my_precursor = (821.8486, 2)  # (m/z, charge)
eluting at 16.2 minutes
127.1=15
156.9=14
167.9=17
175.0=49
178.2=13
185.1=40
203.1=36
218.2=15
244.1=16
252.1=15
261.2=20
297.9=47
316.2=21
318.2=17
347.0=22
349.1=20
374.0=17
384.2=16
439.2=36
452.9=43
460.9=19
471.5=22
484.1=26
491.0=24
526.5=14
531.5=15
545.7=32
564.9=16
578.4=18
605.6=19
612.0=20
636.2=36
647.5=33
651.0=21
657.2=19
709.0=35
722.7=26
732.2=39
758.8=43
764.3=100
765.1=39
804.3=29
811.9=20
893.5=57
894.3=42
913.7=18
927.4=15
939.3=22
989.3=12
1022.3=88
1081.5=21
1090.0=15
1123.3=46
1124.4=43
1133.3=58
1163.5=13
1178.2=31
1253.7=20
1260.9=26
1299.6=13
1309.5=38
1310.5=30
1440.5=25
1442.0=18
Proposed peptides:
1) TTMGETEESDGGVSSR, 99%
Elemental formula: C62H103N19O31S
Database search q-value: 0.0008
Residues whose order the peaks leave open: G4-E5, S9-D10, G11-V13, S14-R16
Marked peaks:
m/z 349.1: y3
m/z 764.3: y8
m/z 893.5: y9
m/z 1022.3: y10
m/z 1123.3: y11
m/z 1309.5: y13
m/z 1440.5: y14
m/z 203.1: b2
m/z 1081.5: b10
m/z 244.1: y2-H2O
m/z 185.1: b2-H2O
m/z 316.2: b3-H2O
m/z 732.2: b7-H2O
m/z 175.0: y1 or a2
m/z 765.1: y8 isotope
m/z 1310.5: y13 isotope

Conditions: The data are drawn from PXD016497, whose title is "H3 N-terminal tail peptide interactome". The sample was prepared from Xenopus laevis. Sample details: material: egg extract; extract: biotinylated H3.3 N-terminal tail peptide pull-down, streptavidin beads. The digesting enzyme was trypsin. Acquisition details: instrument Orbitrap Fusion, fragmentation HCD. Fragment tolerance: 0.5 m/z.